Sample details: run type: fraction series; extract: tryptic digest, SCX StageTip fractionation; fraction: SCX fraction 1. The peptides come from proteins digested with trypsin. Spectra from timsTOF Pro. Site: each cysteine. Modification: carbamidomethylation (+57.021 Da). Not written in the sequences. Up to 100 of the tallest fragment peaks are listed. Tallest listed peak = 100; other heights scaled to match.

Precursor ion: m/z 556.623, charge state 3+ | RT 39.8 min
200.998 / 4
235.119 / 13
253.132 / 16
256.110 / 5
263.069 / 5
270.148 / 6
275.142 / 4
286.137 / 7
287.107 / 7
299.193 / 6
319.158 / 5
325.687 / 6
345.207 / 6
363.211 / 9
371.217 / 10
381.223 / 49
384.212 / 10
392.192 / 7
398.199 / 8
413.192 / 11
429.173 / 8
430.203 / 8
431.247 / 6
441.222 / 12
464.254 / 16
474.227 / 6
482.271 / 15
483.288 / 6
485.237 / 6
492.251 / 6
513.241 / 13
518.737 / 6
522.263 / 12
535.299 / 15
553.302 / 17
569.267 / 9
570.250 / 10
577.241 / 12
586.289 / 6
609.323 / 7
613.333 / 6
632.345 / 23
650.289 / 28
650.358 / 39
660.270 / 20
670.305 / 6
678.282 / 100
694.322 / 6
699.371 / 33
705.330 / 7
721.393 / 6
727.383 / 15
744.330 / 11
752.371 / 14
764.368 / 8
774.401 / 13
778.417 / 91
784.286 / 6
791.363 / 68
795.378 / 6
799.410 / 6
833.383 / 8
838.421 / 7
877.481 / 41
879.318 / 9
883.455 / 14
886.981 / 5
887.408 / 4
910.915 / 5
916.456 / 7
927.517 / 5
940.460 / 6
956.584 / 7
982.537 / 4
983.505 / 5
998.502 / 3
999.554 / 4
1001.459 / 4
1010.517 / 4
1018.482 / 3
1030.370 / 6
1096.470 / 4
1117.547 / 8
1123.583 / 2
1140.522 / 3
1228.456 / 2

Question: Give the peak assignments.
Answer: 381.223 -> y3; 482.271 -> y4; 553.302 -> y5; 650.358 -> y6; 325.687 -> y6^2; 721.393 -> y7; 778.417 -> y8; 877.481 -> y9; 430.203 -> b4; 577.241 -> b5; 678.282 -> b6; 791.363 -> b7; 474.227 -> b9^2; 1018.482 -> b10; 363.211 -> y3-H2O; 464.254 -> y4-H2O; 535.299 -> y5-H2O; 632.345 -> y6-H2O; 513.241 -> b5-CH4SO; 660.270 -> b6-H2O; 883.455 -> b9-CH4SO; 1001.459 -> b10-NH3; 752.371 -> b15-H2O^2; 650.289 -> a6; 235.119 -> internal PH

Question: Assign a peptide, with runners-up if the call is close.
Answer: RDGTM(ox)TLVGAPATPHK - secure

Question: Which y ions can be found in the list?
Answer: y3, y4, y5, y6, y7, y8 and y9.

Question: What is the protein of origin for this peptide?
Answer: Aldehyde reductase YahK (yahK, P75691), residues 260 to 275.

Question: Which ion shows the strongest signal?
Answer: The ion b6 gives the peak at m/z 678.282; it corresponds to the first 6 residues (RDGTMT), charge 1+.

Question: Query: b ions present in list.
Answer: b4, b5, b6, b7, b9 and b10.